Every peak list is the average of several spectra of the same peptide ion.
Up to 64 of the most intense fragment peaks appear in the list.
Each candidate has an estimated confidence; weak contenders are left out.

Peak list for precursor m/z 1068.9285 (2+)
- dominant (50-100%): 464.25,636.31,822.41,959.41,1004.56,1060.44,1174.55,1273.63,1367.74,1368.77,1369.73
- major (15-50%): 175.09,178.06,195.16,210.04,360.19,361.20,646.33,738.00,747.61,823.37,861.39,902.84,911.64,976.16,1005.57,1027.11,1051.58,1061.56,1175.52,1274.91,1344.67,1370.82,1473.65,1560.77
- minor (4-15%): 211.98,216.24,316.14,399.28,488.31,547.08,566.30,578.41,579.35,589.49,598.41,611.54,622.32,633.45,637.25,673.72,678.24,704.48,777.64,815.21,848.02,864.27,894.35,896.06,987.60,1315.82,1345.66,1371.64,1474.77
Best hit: WETC[Carbamidomethyl]SEAVNTHWGDC[Carbamidomethyl]ER - 99%
Modified residues: carbamidomethylation on C4 and carbamidomethylation on C15
Bonds covered: 14 of 16
Stretches of unproven order: T3-C4, C15-E16
Identified fragments: [(1060.44, "y8"), (822.41, "y6"), (1174.55, "y9"), (464.25, "y3"), (636.31, "y5"), (959.41, "y7"), (1273.63, "y10"), (911.64, "y15²⁺"), (1344.67, "y11"), (175.09, "y1"), (1473.65, "y12"), (646.33, "b5-H2O"), (976.16, "y16²⁺"), (1560.77, "y13"), (1175.52, "y9 iso1"), (1061.56, "y8 iso1"), (823.37, "y6 iso1"), (579.35, "y4"), (1474.77, "y12 iso1"), (316.14, "b2"), (399.28, "b3-H2O"), (1345.66, "y11 iso1"), (637.25, "y5 iso1"), (864.27, "b7")]

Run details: Derived from Zea mays. Fragment ions were generated by HCD. Expect fragment mass errors of up to 0.5 m/z.